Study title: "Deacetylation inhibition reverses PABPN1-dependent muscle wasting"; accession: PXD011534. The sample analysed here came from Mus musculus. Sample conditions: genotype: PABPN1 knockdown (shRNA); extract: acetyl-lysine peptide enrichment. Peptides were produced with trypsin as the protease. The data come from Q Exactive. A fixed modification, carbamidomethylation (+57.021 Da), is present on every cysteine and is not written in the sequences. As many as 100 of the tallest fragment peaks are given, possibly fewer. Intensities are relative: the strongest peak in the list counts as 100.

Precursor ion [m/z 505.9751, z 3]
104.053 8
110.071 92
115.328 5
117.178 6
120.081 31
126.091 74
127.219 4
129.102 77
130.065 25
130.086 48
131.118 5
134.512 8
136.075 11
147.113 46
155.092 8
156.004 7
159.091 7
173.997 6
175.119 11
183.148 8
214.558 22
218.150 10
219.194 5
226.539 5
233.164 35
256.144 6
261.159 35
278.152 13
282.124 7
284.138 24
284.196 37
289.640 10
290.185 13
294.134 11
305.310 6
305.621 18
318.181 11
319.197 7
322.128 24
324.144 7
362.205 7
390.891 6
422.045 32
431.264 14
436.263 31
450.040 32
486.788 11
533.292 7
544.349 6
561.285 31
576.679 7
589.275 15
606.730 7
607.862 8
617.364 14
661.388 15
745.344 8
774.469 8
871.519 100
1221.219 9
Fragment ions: 147.113 (y(1)), 218.150 (y(2)), 319.197 (y(3)), 533.292 (y(5)), 661.388 (y(6)), 774.469 (y(7)), 871.519 (y(8)), 436.263 (y(8)(2+)), 486.788 (y(9)(2+)), 284.196 (b(2)), 431.264 (b(3)), 544.349 (b(4)), 129.102 (y(1)-H2O), 130.086 (y(1)-NH3), 607.862 (y(11)-H2O(2+)), 362.205 (int. FLT), 120.081 (immonium F), 126.091 (immonium K(ac)-NH3)
Sequence: LK(+42.01)FLTPLKDVTAK (prob. 98%)
Mods: acetylation on K2
Formula: C72H122N16O19
Calculated monoisotopic mass: 1514.9072 Da
Explained intensity: 46%
Bond coverage: 10 of 12
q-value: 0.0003
Source protein: Titin (Ttn, A2ASS6)
Protein positions: 13718-13730
Observed mass: 1514.903 Da